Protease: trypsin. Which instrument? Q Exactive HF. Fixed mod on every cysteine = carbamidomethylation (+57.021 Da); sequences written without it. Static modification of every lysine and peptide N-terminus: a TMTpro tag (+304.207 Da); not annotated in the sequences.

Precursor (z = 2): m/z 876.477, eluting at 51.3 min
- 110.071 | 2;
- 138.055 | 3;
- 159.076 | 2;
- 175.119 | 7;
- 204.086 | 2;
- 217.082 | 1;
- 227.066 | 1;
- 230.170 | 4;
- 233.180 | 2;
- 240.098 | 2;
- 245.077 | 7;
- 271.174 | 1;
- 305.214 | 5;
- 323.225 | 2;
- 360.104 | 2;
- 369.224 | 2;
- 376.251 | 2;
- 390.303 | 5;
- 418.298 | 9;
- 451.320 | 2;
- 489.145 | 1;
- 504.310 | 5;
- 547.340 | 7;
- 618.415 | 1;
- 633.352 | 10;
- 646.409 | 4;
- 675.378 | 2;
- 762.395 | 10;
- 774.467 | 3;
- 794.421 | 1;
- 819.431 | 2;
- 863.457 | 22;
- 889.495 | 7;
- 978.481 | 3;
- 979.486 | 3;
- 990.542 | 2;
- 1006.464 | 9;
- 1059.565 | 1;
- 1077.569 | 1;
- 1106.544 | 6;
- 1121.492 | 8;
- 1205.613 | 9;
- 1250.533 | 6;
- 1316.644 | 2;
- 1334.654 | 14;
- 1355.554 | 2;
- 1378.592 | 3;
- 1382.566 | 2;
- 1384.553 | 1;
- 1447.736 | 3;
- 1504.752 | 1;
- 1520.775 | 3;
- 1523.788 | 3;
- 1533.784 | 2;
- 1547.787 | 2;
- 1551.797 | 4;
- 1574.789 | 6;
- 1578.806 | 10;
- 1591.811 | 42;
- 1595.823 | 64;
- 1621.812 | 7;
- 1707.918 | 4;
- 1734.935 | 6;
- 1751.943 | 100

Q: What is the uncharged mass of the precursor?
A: 1750.939 Da, where the mass equals 2 times (m/z − 1.00728).

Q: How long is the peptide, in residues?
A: Peptide length = 14 residues.

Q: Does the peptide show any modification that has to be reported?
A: The answer is no.

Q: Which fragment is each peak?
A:
y1	175.119
y7	675.378
y9	863.457
y10	978.481
y11	1106.544
y12	1205.613
y13	1334.654
b1	418.298
b2	547.340
b3	646.409
b4	774.467
b5	889.495
b6	990.542
b7	1077.569
y2-NH3	271.174
y13-H2O	1316.644
b7-H2O	1059.565
a1	390.303
a3	618.415
prec	1751.943
tag ion	305.214
y10 isotope	979.486

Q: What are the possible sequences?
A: IEVQDTSGGTTALR (confidence 99%)